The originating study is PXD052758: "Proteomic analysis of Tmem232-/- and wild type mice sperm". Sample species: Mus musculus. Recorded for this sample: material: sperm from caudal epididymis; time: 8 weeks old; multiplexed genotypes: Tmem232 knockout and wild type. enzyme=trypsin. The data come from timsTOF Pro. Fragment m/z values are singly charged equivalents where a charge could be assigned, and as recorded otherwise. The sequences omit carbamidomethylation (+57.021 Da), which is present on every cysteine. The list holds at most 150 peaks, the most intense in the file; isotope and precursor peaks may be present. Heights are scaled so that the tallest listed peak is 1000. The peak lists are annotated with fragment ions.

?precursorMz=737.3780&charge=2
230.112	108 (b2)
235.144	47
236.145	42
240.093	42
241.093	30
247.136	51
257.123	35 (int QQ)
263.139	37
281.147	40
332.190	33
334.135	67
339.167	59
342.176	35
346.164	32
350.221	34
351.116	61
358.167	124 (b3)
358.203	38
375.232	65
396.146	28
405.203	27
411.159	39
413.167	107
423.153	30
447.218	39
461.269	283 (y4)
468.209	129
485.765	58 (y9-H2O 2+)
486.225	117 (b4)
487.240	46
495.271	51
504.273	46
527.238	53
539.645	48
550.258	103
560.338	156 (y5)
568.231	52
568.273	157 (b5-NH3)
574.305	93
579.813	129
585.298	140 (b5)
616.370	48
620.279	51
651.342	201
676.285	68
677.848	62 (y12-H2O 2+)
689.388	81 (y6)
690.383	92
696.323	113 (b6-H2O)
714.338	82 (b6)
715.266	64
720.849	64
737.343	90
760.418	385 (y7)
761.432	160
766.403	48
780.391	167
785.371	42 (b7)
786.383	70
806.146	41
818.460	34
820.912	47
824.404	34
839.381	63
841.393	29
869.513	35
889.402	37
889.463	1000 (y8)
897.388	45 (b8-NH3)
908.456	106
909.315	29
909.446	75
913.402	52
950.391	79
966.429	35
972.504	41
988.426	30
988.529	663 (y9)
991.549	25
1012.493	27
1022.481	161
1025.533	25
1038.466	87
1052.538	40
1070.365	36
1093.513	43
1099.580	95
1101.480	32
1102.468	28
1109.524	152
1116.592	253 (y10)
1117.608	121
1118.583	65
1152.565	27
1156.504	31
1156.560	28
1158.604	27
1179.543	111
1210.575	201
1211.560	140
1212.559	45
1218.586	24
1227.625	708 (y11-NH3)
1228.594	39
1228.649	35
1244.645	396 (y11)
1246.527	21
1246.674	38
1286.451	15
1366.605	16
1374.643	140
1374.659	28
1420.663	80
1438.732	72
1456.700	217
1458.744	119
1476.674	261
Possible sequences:
#1 TQQQVEAEVSNIK (confidence 99%)
Chemical formula: C61H104N18O24; Mass error: -3.8 ppm; Share of listed intensity explained: 44%; Backbone bonds with an ion: 8 of 12; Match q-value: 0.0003; From protein: COP9 signalosome complex subunit 7b (Cops7b, Q8BV13); Protein's organism: Mus musculus; Precursor neutral mass: 1472.741 Da